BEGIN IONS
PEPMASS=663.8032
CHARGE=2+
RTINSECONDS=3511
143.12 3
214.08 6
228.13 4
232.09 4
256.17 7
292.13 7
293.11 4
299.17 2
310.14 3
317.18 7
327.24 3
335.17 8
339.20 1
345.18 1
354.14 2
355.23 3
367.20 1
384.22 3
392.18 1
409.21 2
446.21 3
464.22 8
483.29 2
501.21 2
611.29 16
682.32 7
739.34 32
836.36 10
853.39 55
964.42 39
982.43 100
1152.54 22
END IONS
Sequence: SSGIENGAFQ(deam)GMK
Confidence: 99%
Other contenders: none found
PTMs: deamidation on Q10; Elemental formula: C55H87N15O21S; Mass error: -0.2 ppm; Matched intensity: 86%; Cleavages seen: 9 of 12; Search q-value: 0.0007; Stretches of unproven order: G11-K13
Ion assignments: {"b3-H2O": 214.08, "b3": 232.09, "a4": 317.18, "y3": 335.17, "b4": 345.18, "y4-H2O": 446.21, "y4": 464.22, "y5": 611.29, "y6": 682.32, "y7": 739.34, "y8-NH3": 836.36, "y8": 853.39, "y9-H2O": 964.42, "y9": 982.43, "y11": 1152.54}

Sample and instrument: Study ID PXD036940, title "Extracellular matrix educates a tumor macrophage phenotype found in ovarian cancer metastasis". The sample comes from Homo sapiens. Sample details: clinical group: ovarian cancer metastasis; extract: ECM enrichment, urea solubilization, trypsin digest. The peptides result from digestion with trypsin. Measurements were performed with Q Exactive as the instrument.